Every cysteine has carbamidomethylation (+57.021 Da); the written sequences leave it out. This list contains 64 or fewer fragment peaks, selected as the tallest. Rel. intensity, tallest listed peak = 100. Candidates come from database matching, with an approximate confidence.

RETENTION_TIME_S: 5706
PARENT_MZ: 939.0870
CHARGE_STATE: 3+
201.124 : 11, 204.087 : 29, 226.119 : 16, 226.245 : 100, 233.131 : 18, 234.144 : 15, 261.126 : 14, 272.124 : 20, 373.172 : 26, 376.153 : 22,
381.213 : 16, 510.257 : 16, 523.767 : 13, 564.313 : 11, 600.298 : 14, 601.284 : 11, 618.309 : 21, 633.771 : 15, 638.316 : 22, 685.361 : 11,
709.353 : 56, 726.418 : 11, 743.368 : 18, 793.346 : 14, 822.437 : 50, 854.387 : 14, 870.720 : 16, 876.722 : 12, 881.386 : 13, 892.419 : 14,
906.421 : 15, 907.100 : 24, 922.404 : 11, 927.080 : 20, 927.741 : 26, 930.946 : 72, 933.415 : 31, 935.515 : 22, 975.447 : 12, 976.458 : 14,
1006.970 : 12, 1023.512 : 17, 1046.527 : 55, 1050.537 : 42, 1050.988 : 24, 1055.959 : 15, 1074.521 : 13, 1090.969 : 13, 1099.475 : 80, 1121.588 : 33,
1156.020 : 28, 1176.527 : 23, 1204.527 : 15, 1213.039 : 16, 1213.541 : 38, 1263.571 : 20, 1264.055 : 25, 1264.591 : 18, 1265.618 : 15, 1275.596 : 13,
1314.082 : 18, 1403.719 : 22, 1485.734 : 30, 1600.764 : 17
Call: TSTTNLSSNSDHS[Phospho]PNAADIIAQEFSK - 90%
Modifications: phosphorylation on S13 | Chemical formula: C113H180N33O49P | Calculated mass: 2814.2345 Da | Mass error: +1.6 ppm | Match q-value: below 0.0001 | Measured neutral mass: 2814.239 Da | Order not fixed by the main ion series: T1-S2, S8-N9, S10-D11, H12-S13, P14-A16, S25-K26
Annotated peaks:
  201.124 LS internal
  234.144 y2
  272.124 b3-H2O
  373.172 b4-H2O
  381.213 y3
  510.257 y4
  600.298 b6-H2O
  601.284 b6-NH3
  618.309 b6
  638.316 y5
  709.353 y6
  822.437 y7
  854.387 y15 2+
  906.421 b9
  933.415 precursor-NH3 3+
  935.515 y8
  975.447 b10-H2O
  976.458 b10-H2O iso1
  1006.970 y19-H3PO4 2+
  1050.537 y9
  1055.959 y19 2+
  1090.969 y20-NH3 2+
  1099.475 y20 2+
  1121.588 y10
  1156.020 y21 2+
  1204.527 y22-NH3 2+
  1213.039 y22 2+
  1213.541 y22 2+ iso1
  1263.571 y23 2+
  1314.082 y24 2+
  1403.719 y13

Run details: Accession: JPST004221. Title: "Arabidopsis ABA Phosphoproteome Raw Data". Biological source: Arabidopsis thaliana. Conditions of this sample: strain: Col-0; genotype: wild type; material: shoot; treatment: abscisic acid (ABA); dose: 50 µM; time: 90 min; extract: phosphopeptide enrichment (HAMMOC). The proteins had been digested by trypsin. Spectra were recorded on Q Exactive using HCD fragmentation.